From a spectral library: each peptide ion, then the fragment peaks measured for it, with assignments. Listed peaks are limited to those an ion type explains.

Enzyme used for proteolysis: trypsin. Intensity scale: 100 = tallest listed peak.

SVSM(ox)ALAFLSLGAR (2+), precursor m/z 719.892
120.081 11 imm(F)
175.119 6 y1+
274.141 6 b3+
303.179 7 y3+
306.114 24 int. SM(ox)A
403.169 8 b4-H2O+
416.262 5 y4+
419.194 5 int. SM(ox)AL
428.214 4 b5-CH4SO+
474.204 8 b5-H2O+
492.211 7 b5+
503.294 18 y5+
763.447 53 y7+
834.483 100 y8+
947.568 58 y9+
1018.605 57 y10+
1101.645 7 y11-CH4SO+
1188.674 21 y12-CH4SO+
1252.672 10 y12+
Reliability: 0.99

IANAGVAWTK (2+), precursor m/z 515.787
147.111 100 y1+
248.161 24 y2+
299.172 22 b3+
434.241 29 y3+
459.244 22 y9++
505.274 66 y4+
661.365 63 y6+
732.401 43 y7+
846.450 70 y8+
900.453 21 y9-NH3+
917.480 69 y9+
Reliability: 0.99

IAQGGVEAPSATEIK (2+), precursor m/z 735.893
101.072 43 imm(Q)
129.101 67 y1-H2O+
313.187 10 b3+
343.162 6 int. GGVE
486.220 9 int. PSATE
490.283 11 y4+
745.409 100 y7+
816.448 54 y8+
927.478 16 y9-H2O+
945.489 74 y9+
1044.558 20 y10+
1101.580 31 y11+
1158.601 83 y12+
1268.649 36 y13-H2O+
1269.633 13 y13-NH3+
Reliability: 0.99